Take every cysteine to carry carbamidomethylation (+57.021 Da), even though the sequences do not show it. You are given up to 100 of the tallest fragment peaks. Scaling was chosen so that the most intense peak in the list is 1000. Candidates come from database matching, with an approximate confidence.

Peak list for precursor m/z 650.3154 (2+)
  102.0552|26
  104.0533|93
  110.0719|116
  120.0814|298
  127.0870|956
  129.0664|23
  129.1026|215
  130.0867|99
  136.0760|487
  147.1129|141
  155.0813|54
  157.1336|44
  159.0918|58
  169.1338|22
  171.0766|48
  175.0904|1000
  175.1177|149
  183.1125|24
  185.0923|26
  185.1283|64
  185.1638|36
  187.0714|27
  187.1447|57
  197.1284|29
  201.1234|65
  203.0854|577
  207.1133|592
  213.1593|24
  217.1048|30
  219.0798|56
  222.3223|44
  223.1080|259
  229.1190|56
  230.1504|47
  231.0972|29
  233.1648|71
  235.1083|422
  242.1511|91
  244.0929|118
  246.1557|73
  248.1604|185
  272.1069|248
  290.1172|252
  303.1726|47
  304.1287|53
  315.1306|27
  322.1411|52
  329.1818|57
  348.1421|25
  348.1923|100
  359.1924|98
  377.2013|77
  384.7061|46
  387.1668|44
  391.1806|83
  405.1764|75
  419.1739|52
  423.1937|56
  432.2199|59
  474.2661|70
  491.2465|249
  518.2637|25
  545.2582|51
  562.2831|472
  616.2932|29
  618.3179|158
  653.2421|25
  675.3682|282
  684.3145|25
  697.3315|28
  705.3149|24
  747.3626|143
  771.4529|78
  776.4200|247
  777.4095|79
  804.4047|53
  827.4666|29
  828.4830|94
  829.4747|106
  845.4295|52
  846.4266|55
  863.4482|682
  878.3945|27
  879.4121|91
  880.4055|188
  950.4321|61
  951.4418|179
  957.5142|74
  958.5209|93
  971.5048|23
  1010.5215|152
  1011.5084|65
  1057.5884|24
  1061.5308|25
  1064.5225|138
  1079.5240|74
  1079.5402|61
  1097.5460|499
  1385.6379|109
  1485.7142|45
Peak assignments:
175.0904,a(2)
863.4482,y(8)
207.1133,internal-SF-28
203.0854,b(2)
1097.5460,y(10)
562.2831,y(5)
235.1083,internal-SF
120.0814,Imm-F
675.3682,y(6)
290.1172,b(3)
491.2465,y(4)
272.1069,b(3)-18
776.4200,y(7)
129.1026,y(1)-18
248.1604,y(2)
1010.5215,y(9)
147.1129,y(1)
244.0929,internal-NE
130.0867,y(1)-17
359.1924,y(3)-18
104.0533,Imm-M
377.2013,y(3)
185.1283,internal-IA
1079.5402,y(10)-18
329.1818,y(6)-18^2
219.0798,internal-MS
846.4266,y(8)-17
304.1287,internal-SFS-18
845.4295,y(8)-18
322.1411,internal-SFS
419.1739,b(4)-18
545.2582,y(5)-17
230.1504,y(2)-18
157.1336,internal-IA-28
231.0972,internal-ET
315.1306,internal-ANE
102.0552,Imm-E
Rank 1: AMSFSTIANETK
Match confidence: 99%
Monoisotopic mass: 1298.6177 Da
Precursor error: -1.1 ppm
Explained intensity: 58%
Backbone bonds with an ion: 10 of 11
From protein: PCI domain-containing protein (SMACR_03510, A0A8S8ZHX5)

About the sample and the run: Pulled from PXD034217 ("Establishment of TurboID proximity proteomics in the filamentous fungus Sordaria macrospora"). The sample is from Sordaria macrospora. Sample details: material: mycelium; medium: Sordaria Westergaard's medium with 50 nM biotin and 40 mg/L arginine; time: 4 days growth; treatment: biotin boost 10 µM, 30 min; extract: biotin affinity purification (Strep-Tactin). Proteins were subjected to digestion with trypsin. Measurements were performed with Q Exactive HF as the instrument. Note that fragments of known charge are reported as if singly charged.